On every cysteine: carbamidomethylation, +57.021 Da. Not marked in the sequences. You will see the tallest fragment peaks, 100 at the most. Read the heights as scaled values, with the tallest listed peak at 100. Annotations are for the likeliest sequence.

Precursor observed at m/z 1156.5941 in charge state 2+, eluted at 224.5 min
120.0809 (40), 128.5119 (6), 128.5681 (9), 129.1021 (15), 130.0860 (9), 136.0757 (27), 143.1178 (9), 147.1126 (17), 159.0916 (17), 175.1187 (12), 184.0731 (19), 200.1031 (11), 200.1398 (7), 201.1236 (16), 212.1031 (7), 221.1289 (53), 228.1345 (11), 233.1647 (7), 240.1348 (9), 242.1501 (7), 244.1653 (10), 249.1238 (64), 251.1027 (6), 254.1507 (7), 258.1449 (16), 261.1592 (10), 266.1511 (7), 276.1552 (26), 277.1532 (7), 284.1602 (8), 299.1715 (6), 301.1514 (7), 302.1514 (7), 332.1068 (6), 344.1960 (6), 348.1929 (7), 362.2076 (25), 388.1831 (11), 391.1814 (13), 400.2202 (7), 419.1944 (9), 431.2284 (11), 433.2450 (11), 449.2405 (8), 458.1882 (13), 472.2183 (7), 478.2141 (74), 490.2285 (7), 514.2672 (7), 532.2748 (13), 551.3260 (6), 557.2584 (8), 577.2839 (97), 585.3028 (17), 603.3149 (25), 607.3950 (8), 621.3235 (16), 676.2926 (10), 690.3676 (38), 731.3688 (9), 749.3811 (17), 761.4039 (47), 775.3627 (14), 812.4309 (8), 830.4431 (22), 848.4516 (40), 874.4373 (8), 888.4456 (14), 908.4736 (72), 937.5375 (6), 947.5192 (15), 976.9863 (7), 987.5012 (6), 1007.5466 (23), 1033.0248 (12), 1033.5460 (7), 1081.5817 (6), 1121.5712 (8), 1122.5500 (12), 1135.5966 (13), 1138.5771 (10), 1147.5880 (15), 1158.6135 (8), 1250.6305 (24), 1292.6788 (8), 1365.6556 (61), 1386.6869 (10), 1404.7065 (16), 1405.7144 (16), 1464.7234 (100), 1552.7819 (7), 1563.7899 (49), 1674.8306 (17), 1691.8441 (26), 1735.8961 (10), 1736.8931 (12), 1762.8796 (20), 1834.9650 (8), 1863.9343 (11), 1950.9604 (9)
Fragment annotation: 1464.7234 = y13; 577.2839 = y5; 478.2141 = y4; 908.4736 = y8; 249.1238 = b2; 1365.6556 = y12; 221.1289 = a2; 1563.7899 = y14; 761.4039 = y7; 848.4516 = b8; 120.0809 = immonium F; 690.3676 = y6; 1691.8441 = y15; 276.1552 = y2; 603.3149 = b6-18; 362.2076 = b3; 1250.6305 = y11; 1007.5466 = y9; 830.4431 = b8-18; 1762.8796 = y16; 749.3811 = b7; 1674.8306 = y15-17; 147.1126 = y1; 201.1236 = int(LS); 621.3235 = b6; 258.1449 = y2-18; 1404.7065 = b13; 1405.7144 = b13+i; 1147.5880 = precursor-18^2; 947.5192 = b9; 129.1021 = y1-18; 1135.5966 = y10; 391.1814 = y3; 458.1882 = int(VDDQ); 532.2748 = b5-18; 1736.8931 = b16+i; 228.1345 = int(QV); 1863.9343 = y17; 388.1831 = int(STAQ); 431.2284 = b4-18; 200.1031 = int(AQ); 1386.6869 = b13-18; 261.1592 = int(FL); 1735.8961 = b16; 130.0860 = y1-17; 731.3688 = b7-18; 1950.9604 = y18; 449.2405 = b4; 1834.9650 = b17; 348.1929 = int(FLS); 233.1647 = int(FL-28); 400.2202 = int(TAQV); 200.1398 = int(QV-28); 301.1514 = int(TAQ); 490.2285 = int(DQVF); 299.1715 = int(AQV); 344.1960 = b3-18; 332.1068 = int(SDE)
Best match: TFLSTAQVVDDQVFAIVSDEK - 99%
Modified residues: none
Error: +6.6 ppm
Backbone bonds with an ion: 19 of 20
Protein match: Protein disulfide-isomerase (PDI, Q9GPH2)
Position in protein: 168-188
Organism: Bombyx mori
Neutral mass: 2311.174 Da
Order not shown by the fragments: T1-F2

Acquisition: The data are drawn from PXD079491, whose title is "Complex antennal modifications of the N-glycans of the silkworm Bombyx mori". The biological material was derived from Bombyx mori. Sample details: extract: HILIC glycopeptide enrichment, trypsin in-solution digest. Digested with trypsin. Fragmentation by HCD; spectra measured on Q Exactive HF.